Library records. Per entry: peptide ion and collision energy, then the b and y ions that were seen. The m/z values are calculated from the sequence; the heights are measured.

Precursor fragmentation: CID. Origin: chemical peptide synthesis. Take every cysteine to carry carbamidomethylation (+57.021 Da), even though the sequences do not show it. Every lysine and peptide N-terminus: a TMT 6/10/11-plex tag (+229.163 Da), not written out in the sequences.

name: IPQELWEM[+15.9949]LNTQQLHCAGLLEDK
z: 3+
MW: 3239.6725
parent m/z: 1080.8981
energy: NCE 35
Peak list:
343.254,"2500" = b1;
376.276,"4167" = y1;
440.307,"278" = b2;
487.790,"833" = y7++;
491.303,"1389" = y2;
568.366,"555" = b3;
620.345,"2222" = y3;
636.334,"2222" = y9++;
692.876,"833" = y10++;
697.408,"1666" = b4;
733.429,"3333" = y4;
756.906,"555" = y11++;
810.492,"2500" = b5;
820.935,"1111" = y12++;
846.513,"1666" = y5;
871.459,"1945" = y13++;
903.535,"5278" = y6;
928.480,"2500" = y14++;
974.572,"4722" = y7;
985.022,"1389" = y15++;
996.572,"2778" = b6;
1054.046,"5000" = b15++;
1058.540,"2222" = y16++;
1123.061,"555" = y17++;
1125.614,"2500" = b7;
1134.061,"1111" = b16++;
1134.603,"7222" = y8;
1169.580,"2222" = b17++;
1198.090,"1111" = b18++;
1216.101,"833" = y18++;
1254.632,"1945" = b19++;
1271.661,"5000" = y9;
1272.650,"4443" = b8;
1311.175,"1389" = b20++;
1337.164,"555" = y20++;
1375.696,"1389" = b21++;
1384.746,"1945" = y10;
1385.734,"1945" = b9;
1401.194,"2500" = y21++;
1433.209,"1945" = b22++;
1449.720,"10000" = y22++;
1499.777,"1111" = b10;
1512.804,"1111" = y11;
1600.824,"555" = b11;
1640.863,"278" = y12;
1728.883,"555" = b12;
1855.953,"278" = y14;
1856.941,"555" = b13;
1970.026,"833" = b14
END

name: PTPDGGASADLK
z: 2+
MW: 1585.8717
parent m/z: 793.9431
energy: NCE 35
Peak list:
376.276,"1200" = y1;
428.271,"2200" = b2;
489.360,"10000" = y2;
580.311,"200" = y10++;
604.387,"700" = y3;
640.350,"9800" = b4;
675.424,"600" = y4;
697.372,"300" = b5;
754.393,"400" = b6;
762.456,"1300" = y5;
825.430,"600" = b7;
833.493,"400" = y6;
890.514,"500" = y7;
912.462,"400" = b8;
947.536,"10000" = y8;
983.500,"400" = b9;
1062.563,"200" = y9;
1098.526,"9502" = b10;
1159.616,"3799" = y10;
1211.611,"800" = b11;
1260.663,"400" = y11
END